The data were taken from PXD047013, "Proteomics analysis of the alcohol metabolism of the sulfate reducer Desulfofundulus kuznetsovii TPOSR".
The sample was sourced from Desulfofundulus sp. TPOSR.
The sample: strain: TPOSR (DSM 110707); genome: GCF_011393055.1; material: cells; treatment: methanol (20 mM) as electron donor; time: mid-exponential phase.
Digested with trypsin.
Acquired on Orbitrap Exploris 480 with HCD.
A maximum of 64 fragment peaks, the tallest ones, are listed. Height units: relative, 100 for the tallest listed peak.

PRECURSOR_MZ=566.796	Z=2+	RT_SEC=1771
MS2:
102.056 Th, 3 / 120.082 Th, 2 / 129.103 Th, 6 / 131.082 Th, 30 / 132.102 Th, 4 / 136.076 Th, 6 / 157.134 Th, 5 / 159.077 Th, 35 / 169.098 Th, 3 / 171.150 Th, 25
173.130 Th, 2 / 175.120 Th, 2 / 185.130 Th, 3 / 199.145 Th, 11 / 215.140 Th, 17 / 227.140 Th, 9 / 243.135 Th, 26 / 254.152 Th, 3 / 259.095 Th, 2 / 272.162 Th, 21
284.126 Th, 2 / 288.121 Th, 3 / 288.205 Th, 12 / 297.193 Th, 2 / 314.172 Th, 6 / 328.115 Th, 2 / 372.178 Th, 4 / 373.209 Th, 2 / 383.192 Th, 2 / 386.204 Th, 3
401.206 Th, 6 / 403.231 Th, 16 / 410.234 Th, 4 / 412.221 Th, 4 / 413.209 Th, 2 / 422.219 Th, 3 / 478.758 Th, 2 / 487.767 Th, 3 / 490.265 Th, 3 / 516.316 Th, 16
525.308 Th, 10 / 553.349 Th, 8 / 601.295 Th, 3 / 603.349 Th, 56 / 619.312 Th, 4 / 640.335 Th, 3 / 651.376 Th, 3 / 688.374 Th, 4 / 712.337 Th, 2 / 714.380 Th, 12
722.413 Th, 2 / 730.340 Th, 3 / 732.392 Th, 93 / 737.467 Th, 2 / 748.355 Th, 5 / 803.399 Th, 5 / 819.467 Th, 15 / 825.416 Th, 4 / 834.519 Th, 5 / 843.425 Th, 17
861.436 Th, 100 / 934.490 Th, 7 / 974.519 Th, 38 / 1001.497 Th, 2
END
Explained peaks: y1 = 132.102, y2 = 288.205, y3 = 403.231, y4 = 516.316, y5 = 603.349, y6 = 732.392, y7 = 861.436, y8 = 974.519, y8(2+) = 487.767, b2 = 159.077, b3 = 272.162, b4 = 401.206, b9 = 1001.497, y3-17 = 386.204, y6-18 = 714.380, y7-18 = 843.425, y7-18(2+) = 422.219, y8-18(2+) = 478.758, b3-18 = 254.152, b4-18 = 383.192, a2 = 131.082, a4 = 373.209, int. AL-28 = 157.134, int. AL = 185.130, int. LE-28 = 215.140, int. LE = 243.135, int. EE = 259.095, int. ALE = 314.172, int. LEE = 372.178, imm E = 102.056
Suggested sequence: SALEESIDRL
Conf.: 90%
Also possible: none in contention
Modifications: none; Explained intensity: 76%; Bonds covered: 8 of 9; Protein match: NAD(P)-dependent iron-only hydrogenase diaphorase component flavoprotein (SAMN02745219_01251, A0A1M6EML6); Position in protein: 26-35; Termini: one end was not made by the enzyme; Order not fixed by the main ion series: S1-A2